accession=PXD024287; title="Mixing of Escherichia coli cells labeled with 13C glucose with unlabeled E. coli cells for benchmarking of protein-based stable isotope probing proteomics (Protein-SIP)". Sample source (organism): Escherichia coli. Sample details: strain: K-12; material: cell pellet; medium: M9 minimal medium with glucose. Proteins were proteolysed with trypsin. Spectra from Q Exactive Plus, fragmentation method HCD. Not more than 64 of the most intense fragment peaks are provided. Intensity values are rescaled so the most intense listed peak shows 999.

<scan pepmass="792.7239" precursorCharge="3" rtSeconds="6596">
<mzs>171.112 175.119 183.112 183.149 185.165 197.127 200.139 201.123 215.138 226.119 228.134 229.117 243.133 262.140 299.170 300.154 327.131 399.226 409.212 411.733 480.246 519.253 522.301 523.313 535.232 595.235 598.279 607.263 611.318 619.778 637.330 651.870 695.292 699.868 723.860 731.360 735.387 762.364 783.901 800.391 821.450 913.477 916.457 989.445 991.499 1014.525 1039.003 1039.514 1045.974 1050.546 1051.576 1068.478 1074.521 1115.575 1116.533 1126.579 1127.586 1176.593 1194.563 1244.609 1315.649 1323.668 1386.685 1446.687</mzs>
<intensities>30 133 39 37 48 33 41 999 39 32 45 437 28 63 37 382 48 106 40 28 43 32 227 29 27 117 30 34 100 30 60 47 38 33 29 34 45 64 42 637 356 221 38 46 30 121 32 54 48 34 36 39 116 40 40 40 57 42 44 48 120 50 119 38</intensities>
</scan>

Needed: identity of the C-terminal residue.
Arginine, symbol R.

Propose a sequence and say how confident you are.
1. DIAVQYYHAAETTIYDYIAR [99%]

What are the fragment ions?
int. AV (171.112), y1 (175.119), int. TI-H2O (197.127), int. VQ-CO (200.139), a2 (201.123), int. TI (215.138), int. VQ (228.134), b2 (229.117), int. AVQ (299.170), b3 (300.154), int. YY (327.131), b4 (399.226), y4 (522.301), int. YYHA (535.232), y5 (637.330), y6 (800.391), y7 (913.477), y8 (1014.525), y17++ (1039.003), y17++ isotope (1039.514), y18++ (1074.521), y9 (1115.575), y10 (1244.609), y11 (1315.649), y12 (1386.685)

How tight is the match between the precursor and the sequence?
Expected m/z 792.7217; deviation +2.7 ppm.

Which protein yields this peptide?
HTH-type transcriptional repressor BdcR (bdcR, P39334), residues 128 to 147.

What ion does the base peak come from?
It is a2 at m/z 201.123: the first 2 residues (DI), charge 1+, minus CO.